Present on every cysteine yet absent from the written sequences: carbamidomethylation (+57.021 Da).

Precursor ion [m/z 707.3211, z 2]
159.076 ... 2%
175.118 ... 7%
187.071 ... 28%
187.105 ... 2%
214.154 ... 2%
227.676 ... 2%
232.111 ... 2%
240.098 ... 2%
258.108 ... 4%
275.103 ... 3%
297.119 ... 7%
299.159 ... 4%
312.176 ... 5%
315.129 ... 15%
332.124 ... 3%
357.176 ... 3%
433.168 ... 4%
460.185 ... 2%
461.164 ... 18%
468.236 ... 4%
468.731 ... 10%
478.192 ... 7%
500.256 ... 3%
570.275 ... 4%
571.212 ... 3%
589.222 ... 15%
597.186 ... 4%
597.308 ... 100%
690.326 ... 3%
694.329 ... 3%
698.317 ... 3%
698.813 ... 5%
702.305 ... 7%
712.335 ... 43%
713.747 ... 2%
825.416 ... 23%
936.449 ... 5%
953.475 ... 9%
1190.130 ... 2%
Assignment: [Glu->pyro-Glu]-EYGEQIDPSTHR
Certainty: likely
Neutral mass: 1412.628 Da
Assigned peaks: 175.118: y1, 312.176: y2, 500.256: y4, 597.308: y5, 712.335: y6, 825.416: y7, 953.475: y8, 570.275: y10²⁺, 275.103: b2, 332.124: b3, 461.164: b4, 589.222: b5, 702.305: b6, 694.329: y6-H2O, 936.449: y8-NH3, 468.236: y8-H2O²⁺, 468.731: y8-NH3²⁺, 571.212: b5-H2O, 433.168: a4, 698.317: prec-H2O²⁺, 698.813: prec-NH3²⁺, 159.076: int. GE-CO, 187.071: int. GE, 240.098: int. EQ-H2O, 258.108: int. EQ, 297.119: int. GEQ-H2O, 315.129: int. GEQ, 357.176: int. QID, 478.192: int. YGEQ

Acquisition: The sample comes from Homo sapiens. Proteomic analysis of colon biopsy tissue from ulcerative colitis patients, comparing responders and non-responders to infliximab, and severe versus mild disease without infliximab history. The aim is to identify candidate drug targets and predictors of non-response to infliximab. Sample conditions: material: colon biopsy tissue; clinical group: severe ulcerative colitis; treatment: none (no infliximab history). The proteins had been digested by trypsin. Instrument: Orbitrap Exploris 480, HCD.